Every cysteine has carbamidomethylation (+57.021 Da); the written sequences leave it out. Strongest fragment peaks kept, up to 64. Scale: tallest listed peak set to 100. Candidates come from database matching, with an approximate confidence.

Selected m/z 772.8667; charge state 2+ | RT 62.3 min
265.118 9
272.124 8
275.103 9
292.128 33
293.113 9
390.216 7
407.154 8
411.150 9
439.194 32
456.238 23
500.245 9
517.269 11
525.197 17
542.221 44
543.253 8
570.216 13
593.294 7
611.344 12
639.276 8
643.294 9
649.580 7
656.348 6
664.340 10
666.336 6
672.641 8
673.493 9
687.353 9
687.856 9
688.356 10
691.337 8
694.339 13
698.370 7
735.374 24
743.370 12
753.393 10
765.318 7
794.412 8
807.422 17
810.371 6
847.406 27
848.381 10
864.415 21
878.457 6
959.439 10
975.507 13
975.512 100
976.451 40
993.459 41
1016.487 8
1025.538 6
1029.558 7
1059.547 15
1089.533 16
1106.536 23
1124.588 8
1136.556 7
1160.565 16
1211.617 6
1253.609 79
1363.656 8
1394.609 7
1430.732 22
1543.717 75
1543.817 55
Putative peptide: YQFLEEAFQNQK, probability 0.50; else YQFIEEAFQNQK, probability 0.50
Leucine and isoleucine cannot be told apart here.
Neutral mass: 1543.719 Da
What each peak is, assuming the first:
265.118 9 n/a
272.124 8 n/a
275.103 9 b2-NH3
292.128 33 b2
293.113 9 n/a
390.216 7 n/a
407.154 8 n/a
411.150 9 n/a
439.194 32 b3
456.238 23 n/a
500.245 9 y4-NH3
517.269 11 y4
525.197 17 n/a
542.221 44 n/a
543.253 8 n/a
570.216 13 n/a
593.294 7 n/a
611.344 12 n/a
639.276 8 n/a
643.294 9 n/a
649.580 7 n/a
656.348 6 n/a
664.340 10 y5
666.336 6 n/a
672.641 8 n/a
673.493 9 n/a
687.353 9 n/a
687.856 9 n/a
688.356 10 n/a
691.337 8 y11++
694.339 13 n/a
698.370 7 n/a
735.374 24 y6
743.370 12 n/a
753.393 10 n/a
765.318 7 n/a
794.412 8 n/a
807.422 17 n/a
810.371 6 b6
847.406 27 n/a
848.381 10 n/a
864.415 21 y7
878.457 6 n/a
959.439 10 n/a
975.507 13 n/a
975.512 100 n/a
976.451 40 n/a
993.459 41 y8
1016.487 8 n/a
1025.538 6 n/a
1029.558 7 n/a
1059.547 15 n/a
1089.533 16 n/a
1106.536 23 y9
1124.588 8 n/a
1136.556 7 n/a
1160.565 16 n/a
1211.617 6 n/a
1253.609 79 y10
1363.656 8 y11-H2O
1394.609 7 n/a
1430.732 22 n/a
1543.717 75 n/a
1543.817 55 n/a
Probable co-eluting peptide: YEGGYPALTEVMSK, charge 2, m/z 772.86; its peaks: b2 293.113, b4 407.154, b5 570.216, y5 593.294, y6 694.339, y7 807.422, y8 878.457, y9 975.512

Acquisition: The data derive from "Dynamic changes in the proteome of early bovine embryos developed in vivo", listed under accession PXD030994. This sample is of Bos taurus origin. Recorded for this sample: strain: Holstein (donor dams); material: pooled embryos; setting: developed in vivo; time: blastocyst. The protein sample was treated with trypsin for digestion. The mass spectrometer was timsTOF Pro.